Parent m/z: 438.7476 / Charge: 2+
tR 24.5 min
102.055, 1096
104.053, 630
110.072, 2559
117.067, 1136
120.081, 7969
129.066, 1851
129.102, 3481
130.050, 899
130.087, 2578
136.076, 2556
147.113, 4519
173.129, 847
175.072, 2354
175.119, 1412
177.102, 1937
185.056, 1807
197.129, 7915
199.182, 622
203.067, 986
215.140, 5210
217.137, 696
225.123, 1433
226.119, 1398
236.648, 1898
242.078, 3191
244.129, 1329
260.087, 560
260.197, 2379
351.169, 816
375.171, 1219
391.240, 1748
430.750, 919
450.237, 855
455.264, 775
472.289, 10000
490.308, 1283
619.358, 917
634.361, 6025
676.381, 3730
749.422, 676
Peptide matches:
  EIGSVMIK | high, 99%
Precursor mass error: +2.3 ppm
Bonds covered: 5 of 7
Measured neutral mass: 875.481 Da
Fragment annotation:
102.055, 1096 "a1"
104.053, 630 "imm(M)"
110.072, 2559 "?"
117.067, 1136 "?"
120.081, 7969 "?"
129.066, 1851 "?"
129.102, 3481 "y1-H2O"
130.050, 899 "?"
130.087, 2578 "y1-NH3"
136.076, 2556 "?"
147.113, 4519 "y1"
173.129, 847 "?"
175.072, 2354 "?"
175.119, 1412 "?"
177.102, 1937 "?"
185.056, 1807 "?"
197.129, 7915 "?"
199.182, 622 "?"
203.067, 986 "?"
215.140, 5210 "a2"
217.137, 696 "?"
225.123, 1433 "b2-H2O"
226.119, 1398 "int. GSV-H2O"
236.648, 1898 "?"
242.078, 3191 "?"
244.129, 1329 "int. GSV"
260.087, 560 "?"
260.197, 2379 "y2"
351.169, 816 "?"
375.171, 1219 "int. GSVM"
391.240, 1748 "y3"
430.750, 919 "?"
450.237, 855 "?"
455.264, 775 "?"
472.289, 10000 "?"
490.308, 1283 "y4"
619.358, 917 "?"
634.361, 6025 "y6"
676.381, 3730 "?"
749.422, 676 "?"

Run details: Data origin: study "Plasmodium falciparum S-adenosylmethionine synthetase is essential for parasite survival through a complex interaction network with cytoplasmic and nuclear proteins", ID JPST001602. Recorded for this sample: organism: Plasmodium falciparum; strain: NF54; extract: streptavidin pull-down of biotinylated proteins; method: nanoLC-MS/MS Orbitrap Exploris 480 DDA positive mode. The digestion used trypsin. Tandem mass spectra were obtained by HCD.